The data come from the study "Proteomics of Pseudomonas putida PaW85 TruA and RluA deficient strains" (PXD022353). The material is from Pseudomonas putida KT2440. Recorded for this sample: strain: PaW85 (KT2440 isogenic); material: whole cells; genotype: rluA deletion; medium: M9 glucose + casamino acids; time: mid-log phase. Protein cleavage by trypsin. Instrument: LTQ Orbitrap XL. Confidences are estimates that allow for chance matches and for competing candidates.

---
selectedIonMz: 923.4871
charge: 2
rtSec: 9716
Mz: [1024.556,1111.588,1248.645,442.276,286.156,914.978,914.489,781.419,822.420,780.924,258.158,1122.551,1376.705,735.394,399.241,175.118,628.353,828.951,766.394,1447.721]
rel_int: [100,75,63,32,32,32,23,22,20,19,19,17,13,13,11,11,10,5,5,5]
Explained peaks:
| m/z | ion |
|---|---|
| 175.118 | y1 |
| 442.276 | y4 |
| 628.353 | y5 |
| 1024.556 | y9 |
| 1111.588 | y10 |
| 1248.645 | y11 |
| 1376.705 | y12 |
| 1447.721 | y13 |
| 780.924 | y14^2 |
| 286.156 | b2 |
| 399.241 | b3 |
| 735.394 | b6 |
| 822.420 | b7 |
| 258.158 | a2 |
| 914.489 | precursor-H2O^2 |
| 914.978 | precursor-NH3^2 |
| 781.419 | y14^2+i |
Plausible peptides:
- WVLAQHSPAEVWPVAR: 0.99
PTMs: none; Formula: C87H128N24O21; Explained intensity: 95%; Cleavages seen: 9 of 15; Species: Pseudomonas putida; Neutral mass: 1844.960 Da; Order taken from the database: W1-V2, P8-V11, P13-A15